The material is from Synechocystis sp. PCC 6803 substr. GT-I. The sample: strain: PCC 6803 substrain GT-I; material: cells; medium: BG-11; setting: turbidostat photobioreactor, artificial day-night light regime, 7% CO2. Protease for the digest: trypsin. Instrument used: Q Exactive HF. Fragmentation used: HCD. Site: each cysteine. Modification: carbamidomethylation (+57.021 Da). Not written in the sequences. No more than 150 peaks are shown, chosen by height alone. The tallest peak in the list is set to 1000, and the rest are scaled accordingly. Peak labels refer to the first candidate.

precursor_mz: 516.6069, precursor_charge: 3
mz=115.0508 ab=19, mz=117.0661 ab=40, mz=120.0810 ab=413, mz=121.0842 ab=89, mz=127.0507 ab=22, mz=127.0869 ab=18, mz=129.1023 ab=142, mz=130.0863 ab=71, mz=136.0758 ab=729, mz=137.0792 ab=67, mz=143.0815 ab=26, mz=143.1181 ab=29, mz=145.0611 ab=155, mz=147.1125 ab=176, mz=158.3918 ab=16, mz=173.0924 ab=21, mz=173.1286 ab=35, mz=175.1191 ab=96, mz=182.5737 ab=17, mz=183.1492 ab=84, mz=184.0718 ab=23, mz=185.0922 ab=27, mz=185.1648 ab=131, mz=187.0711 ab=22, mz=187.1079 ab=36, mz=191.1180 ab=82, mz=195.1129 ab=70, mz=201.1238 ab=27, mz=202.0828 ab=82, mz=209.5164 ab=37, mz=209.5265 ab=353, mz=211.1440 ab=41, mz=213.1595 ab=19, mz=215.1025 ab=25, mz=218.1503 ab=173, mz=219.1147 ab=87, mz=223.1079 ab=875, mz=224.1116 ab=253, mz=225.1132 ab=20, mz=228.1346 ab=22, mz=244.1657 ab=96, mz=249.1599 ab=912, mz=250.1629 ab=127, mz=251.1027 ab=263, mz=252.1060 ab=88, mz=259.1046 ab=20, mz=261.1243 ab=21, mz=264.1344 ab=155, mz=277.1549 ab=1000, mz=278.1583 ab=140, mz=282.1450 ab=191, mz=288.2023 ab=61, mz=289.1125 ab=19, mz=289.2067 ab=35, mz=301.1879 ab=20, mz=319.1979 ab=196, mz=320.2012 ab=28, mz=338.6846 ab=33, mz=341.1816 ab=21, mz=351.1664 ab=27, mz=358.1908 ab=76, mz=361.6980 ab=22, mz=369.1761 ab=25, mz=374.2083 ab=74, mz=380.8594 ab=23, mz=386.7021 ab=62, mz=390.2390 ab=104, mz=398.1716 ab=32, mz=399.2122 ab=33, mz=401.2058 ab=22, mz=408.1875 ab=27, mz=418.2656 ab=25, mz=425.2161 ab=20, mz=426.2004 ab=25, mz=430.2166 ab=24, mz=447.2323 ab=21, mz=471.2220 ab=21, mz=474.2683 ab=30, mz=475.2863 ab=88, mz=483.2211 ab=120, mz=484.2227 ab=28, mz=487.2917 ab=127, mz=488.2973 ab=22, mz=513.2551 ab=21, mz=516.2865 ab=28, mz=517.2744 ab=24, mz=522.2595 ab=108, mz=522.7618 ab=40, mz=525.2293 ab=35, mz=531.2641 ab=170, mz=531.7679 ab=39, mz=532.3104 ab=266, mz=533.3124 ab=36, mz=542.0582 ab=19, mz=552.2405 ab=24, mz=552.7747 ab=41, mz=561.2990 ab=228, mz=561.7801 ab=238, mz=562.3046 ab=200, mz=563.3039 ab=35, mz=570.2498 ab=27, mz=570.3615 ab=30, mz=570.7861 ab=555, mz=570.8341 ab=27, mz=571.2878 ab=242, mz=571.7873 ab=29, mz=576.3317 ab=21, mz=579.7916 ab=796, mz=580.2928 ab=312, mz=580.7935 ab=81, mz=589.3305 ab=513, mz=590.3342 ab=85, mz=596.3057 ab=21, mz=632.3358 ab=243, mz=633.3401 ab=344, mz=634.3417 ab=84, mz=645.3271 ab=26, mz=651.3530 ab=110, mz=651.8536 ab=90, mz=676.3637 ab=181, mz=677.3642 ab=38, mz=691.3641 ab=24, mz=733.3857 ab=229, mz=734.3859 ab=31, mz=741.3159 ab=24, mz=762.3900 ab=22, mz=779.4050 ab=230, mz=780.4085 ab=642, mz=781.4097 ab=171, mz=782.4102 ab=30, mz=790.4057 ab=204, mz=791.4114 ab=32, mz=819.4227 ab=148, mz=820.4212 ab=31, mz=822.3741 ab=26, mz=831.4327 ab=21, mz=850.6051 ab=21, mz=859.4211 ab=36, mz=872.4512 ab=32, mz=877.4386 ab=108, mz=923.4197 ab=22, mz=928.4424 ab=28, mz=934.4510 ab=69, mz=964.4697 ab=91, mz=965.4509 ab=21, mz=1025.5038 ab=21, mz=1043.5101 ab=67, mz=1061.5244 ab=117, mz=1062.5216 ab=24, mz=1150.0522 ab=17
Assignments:
115.0508: internal GG
117.0661: internal SG-CO
127.0507: internal SG-H2O
129.1023: y1-H2O
130.0863: y1-NH3
136.0758: imm Y
137.0792: imm Y 13C
145.0611: internal SG
147.1125: y1
173.0924: internal TA
183.1492: internal IP-CO
184.0718: internal SGG-H2O
185.0922: internal PS
195.1129: internal PP
201.1238: y2-NH3
202.0828: internal SGG
211.1440: internal IP
218.1503: y2
249.1599: a2
250.1629: a2 13C
259.1046: internal GGSG
264.1344: internal PPS-H2O
277.1549: b2
278.1583: b2 13C
282.1450: internal PPS
289.1125: internal SSGG
301.1879: y3-H2O
319.1979: y3
320.2012: y3 13C
338.6846: y8++
358.1908: y9-H2O++
369.1761: internal PPSS
386.7021: y10-H2O++
390.2390: b3
418.2656: y4
426.2004: internal PPSSG
430.2166: y11-H2O++
475.2863: y5
483.2211: internal PPSSGG
484.2227: internal PPSSGG 13C
487.2917: b4
488.2973: b4 13C
522.2595: y13-H2O++
522.7618: y13-H2O++ 13C
531.2641: y13++
531.7679: y13++ 13C
532.3104: y6
533.3124: y6 13C
570.7861: y14-H2O++
571.2878: y14-H2O++ 13C
571.7873: y14-H2O++ 13C2
579.7916: y14++
580.2928: y14++ 13C
580.7935: y14++ 13C2
589.3305: y7
590.3342: y7 13C
676.3637: y8
677.3642: y8 13C
733.3857: y9
734.3859: y9 13C
790.4057: y10
791.4114: y10 13C
859.4211: y11-H2O
872.4512: b9
877.4386: y11
964.4697: y12
1043.5101: y13-H2O
1061.5244: y13
1062.5216: y13 13C
ID: YLIPPSSGGSGGGVTAK
Certainty: 99%
Lower-ranked matches: none
Modified residues: none
Calculated monoisotopic mass: 1546.7991 Da
Mass error: -0.2 ppm
Matched intensity: 58%
Cleavages seen: 15 of 16
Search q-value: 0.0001
Protein's organism: Synechocystis sp.
Measured neutral mass: 1546.799 Da
Looks chimeric with: SYFASGELR/2 at m/z 515.25, with y1 175.1191, b2 251.1027, y2 288.2023, b3 398.1716, y4 474.2683, y5 561.2990, y6 632.3358, y7 779.4050